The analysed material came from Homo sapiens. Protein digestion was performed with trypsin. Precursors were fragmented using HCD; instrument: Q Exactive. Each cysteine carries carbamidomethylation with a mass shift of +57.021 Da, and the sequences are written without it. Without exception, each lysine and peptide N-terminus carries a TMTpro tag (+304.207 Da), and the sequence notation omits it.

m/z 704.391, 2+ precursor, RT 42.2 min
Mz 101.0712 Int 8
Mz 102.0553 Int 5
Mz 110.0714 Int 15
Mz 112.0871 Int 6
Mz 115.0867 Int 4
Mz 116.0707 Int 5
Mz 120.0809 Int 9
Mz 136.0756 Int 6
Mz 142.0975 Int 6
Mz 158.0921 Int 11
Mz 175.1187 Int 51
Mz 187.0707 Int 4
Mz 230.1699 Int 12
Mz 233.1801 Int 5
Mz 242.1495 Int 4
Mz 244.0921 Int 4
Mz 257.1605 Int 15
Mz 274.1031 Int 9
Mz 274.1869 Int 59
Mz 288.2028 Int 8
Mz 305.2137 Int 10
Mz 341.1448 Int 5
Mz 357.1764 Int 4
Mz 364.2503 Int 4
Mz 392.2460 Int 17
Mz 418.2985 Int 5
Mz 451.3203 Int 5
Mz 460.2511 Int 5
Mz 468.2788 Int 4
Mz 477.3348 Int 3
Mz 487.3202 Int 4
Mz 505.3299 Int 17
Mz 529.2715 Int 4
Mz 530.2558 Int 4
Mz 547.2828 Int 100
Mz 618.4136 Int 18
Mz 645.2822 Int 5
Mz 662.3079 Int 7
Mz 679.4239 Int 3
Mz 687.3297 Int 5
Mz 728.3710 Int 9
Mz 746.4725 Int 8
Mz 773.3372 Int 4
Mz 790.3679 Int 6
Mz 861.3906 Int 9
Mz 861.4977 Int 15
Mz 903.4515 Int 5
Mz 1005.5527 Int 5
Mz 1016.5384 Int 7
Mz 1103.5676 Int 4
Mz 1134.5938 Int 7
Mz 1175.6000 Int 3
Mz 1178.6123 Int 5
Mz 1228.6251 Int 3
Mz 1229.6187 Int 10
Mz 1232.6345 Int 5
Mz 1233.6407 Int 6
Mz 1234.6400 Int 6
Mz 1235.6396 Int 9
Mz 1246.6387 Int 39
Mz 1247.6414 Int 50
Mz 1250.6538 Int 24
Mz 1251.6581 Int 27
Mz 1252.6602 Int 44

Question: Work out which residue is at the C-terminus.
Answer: Arginine (R).

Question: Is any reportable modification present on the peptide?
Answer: No modification to report.

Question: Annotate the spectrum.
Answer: 175.12 y1 +R, 274.19 y2 +V, 460.25 y4 +GE, 547.28 y5 +S, 662.31 y6 +D, 790.37 y7 +Q, 903.45 y8 +L, 1016.54 y9 +L, 392.25 b1 +S, 505.33 b2 +L, 618.41 b3 +L, 746.47 b4 +Q, 861.50 b5 +D, 1005.55 b7 +SG, 1134.59 b8 +E, 158.09 y1-NH3, 257.16 y2-NH3, 529.27 y5-H2O, 530.26 y5-NH3, 645.28 y6-NH3, 773.34 y7-NH3, 487.32 b2-H2O, 364.25 a1, 477.33 a2, 187.07 int. GE, 242.15 int. LQ, 244.09 int. QD, 274.10 int. SGE, 357.18 int. LQD, 101.07 Imm-Q, 102.06 Imm-E, 112.09 Imm-R-NH3, 305.21 whole tag

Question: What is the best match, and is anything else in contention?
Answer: {"SLLQDSGEVR": "99%"}

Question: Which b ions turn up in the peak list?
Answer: b1, b2, b3, b4, b5, b7 and b8.

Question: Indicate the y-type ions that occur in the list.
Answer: y1, y2, y4, y5, y6, y7, y8 and y9.

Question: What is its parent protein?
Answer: Eukaryotic translation initiation factor 5A-1 (EIF5A, P63241), residues 100 to 109.